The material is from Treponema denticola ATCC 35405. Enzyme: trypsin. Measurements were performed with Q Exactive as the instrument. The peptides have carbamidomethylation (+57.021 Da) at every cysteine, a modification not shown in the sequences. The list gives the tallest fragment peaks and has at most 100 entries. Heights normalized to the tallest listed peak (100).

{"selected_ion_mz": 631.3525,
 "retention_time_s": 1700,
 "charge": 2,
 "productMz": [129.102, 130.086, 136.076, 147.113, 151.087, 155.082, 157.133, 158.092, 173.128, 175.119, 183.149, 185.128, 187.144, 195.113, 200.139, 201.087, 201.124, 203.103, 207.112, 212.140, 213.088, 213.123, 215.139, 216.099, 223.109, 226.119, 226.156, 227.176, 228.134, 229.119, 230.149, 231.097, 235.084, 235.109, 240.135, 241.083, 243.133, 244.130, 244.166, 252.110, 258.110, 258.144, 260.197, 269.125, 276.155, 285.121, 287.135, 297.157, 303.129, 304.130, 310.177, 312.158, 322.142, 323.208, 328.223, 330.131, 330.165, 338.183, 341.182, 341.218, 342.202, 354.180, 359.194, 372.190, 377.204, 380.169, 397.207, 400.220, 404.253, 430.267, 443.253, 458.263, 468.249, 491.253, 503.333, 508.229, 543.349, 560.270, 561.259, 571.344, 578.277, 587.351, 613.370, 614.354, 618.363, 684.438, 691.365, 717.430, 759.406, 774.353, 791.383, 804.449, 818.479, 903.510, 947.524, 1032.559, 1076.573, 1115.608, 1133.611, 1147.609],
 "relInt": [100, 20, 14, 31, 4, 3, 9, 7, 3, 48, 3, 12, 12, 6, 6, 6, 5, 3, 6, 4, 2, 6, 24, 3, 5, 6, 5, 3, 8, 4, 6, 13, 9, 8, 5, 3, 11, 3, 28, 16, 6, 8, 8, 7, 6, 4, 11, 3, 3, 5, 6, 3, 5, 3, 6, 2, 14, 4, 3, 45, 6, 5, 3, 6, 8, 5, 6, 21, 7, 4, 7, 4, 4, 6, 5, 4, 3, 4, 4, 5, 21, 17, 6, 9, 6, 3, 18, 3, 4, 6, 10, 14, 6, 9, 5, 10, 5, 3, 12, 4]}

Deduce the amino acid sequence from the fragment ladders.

Converting the precursor at m/z 631.3525 (2+) to neutral mass gives 1260.690 Da.

y ladder, read from the C-terminal end, beginning with water plus a proton (19.018):
y1 147.113: +128.095 = K
y2 276.155: +129.042 = E
y3 377.204: +101.049 = T
y4 491.253: +114.049 = N
y5 578.277: +87.024 = S
y6 691.365: +113.088 = L/I
y7 804.449: +113.084 = L/I
y8 903.510: +99.061 = V
y9 1032.559: +129.049 = E
y10 1133.611: +101.052 = T
Final y -> MH+: 128.09 = K

b fragments, read from the N-terminus, starting with one proton (1.007):
b2 230.149: +229.142 = a gap consistent with K + T
b3 359.194: +129.045 = E
b4 458.263: +99.069 = V
b5 571.344: +113.081 = L/I
b6 684.438: +113.094 = L/I
b 1115.608: +431.170 = a gap that this step does not resolve
MH+ - H2O - last b ion: 128.08 = K

Peptide matched to the spectrum: KTEVIISNTEK, computed mass 1260.693 Da. These steps cannot tell L from I.

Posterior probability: 99%
Assigned peaks: 147.113 is y1, 276.155 is y2, 377.204 is y3, 491.253 is y4, 578.277 is y5, 691.365 is y6, 804.449 is y7, 903.510 is y8, 1032.559 is y9, 1133.611 is y10, 230.149 is b2, 359.194 is b3, 458.263 is b4, 571.344 is b5, 684.438 is b6, 443.253 is b8²⁺, 1115.608 is b10, 129.102 is y1-H2O, 130.086 is y1-NH3, 258.144 is y2-H2O, 560.270 is y5-H2O, 561.259 is y5-NH3, 212.140 is b2-H2O, 213.123 is b2-NH3, 341.182 is b3-H2O, 430.267 is a4, 543.349 is a5, 285.121 is internal SNT-H2O, 303.129 is internal SNT, 312.158 is internal TEV-H2O, 330.165 is internal TEV, 342.202 is internal EVI